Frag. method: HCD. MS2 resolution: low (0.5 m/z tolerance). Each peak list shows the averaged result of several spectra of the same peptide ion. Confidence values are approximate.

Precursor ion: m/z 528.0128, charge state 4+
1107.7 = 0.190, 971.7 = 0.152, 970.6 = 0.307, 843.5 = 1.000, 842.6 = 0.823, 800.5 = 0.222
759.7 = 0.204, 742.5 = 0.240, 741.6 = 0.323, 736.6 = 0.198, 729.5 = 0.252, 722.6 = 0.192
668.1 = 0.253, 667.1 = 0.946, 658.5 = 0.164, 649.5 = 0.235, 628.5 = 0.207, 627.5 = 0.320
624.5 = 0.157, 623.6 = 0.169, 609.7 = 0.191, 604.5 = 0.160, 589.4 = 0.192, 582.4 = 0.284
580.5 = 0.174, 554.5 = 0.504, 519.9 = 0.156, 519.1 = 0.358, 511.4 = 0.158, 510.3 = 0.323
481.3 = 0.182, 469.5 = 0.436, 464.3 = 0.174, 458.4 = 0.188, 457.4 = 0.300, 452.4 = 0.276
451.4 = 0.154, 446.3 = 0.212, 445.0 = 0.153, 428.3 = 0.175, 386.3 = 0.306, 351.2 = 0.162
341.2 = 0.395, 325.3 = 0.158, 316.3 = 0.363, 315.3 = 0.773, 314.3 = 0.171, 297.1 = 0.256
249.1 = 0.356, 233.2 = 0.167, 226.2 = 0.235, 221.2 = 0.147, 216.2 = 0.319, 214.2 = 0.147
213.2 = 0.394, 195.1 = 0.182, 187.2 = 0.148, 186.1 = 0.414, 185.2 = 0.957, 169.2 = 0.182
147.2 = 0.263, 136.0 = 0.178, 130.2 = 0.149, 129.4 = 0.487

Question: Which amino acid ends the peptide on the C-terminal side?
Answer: K = lysine.

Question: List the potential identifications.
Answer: M[Oxidation]TSQQGQPQHGLAFIQHGK [confident, 99%]

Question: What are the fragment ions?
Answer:
147.2  y1 +K
341.2  y3 +HG
582.4  y5 +IQ
729.5  y6 +F
800.5  y7 +A
457.4  y8^2+ +L
970.6  y9 +G
1107.7  y10 +H
554.5  y10^2+
667.1  y12^2+ +PQ
759.7  y14^2+ +GQ
249.1  b2 +M[Oxidation]T
464.3  b4 +SQ
446.3  b4-H2O
221.2  a2
971.7  y9 isotope